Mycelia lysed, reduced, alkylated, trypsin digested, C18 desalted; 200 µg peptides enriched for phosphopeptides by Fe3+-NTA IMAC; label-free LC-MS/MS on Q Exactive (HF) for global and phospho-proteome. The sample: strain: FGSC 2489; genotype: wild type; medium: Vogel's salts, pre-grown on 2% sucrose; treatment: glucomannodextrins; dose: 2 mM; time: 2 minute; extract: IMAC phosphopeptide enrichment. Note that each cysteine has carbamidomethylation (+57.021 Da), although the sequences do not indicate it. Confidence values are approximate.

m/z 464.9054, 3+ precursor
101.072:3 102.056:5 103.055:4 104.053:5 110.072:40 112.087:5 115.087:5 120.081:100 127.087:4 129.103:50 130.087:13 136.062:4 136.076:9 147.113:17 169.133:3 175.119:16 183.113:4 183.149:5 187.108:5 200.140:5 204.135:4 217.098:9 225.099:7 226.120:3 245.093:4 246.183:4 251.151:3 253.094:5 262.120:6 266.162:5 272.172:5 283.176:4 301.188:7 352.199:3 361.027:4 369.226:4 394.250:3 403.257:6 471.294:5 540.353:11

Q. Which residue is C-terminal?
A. It is lysine (K).

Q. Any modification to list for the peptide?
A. Yes. To report: phosphorylation on S8.

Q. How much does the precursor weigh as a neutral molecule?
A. 1391.694 Da; that is (m/z − 1.00728) times 3.

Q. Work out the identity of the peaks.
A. Imm-H = 110.072 | Imm-F = 120.081 | y1-18 = 129.103 | y1-17 = 130.087 | y1 = 147.113 | int DH-28 = 225.099 | b2-17 = 245.093 | y2 = 246.183 | int DH = 253.094 | b2 = 262.120 | int HK = 266.162 | y7-98(2+) = 403.257 | y5-98 = 540.353

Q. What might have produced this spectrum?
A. {"FNLDHKPS[+79.9663]KVK": "high, 99%"}

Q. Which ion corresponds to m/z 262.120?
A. The identity of the m/z 262.120 peak is b2: the first 2 residues (FN), charge 1+.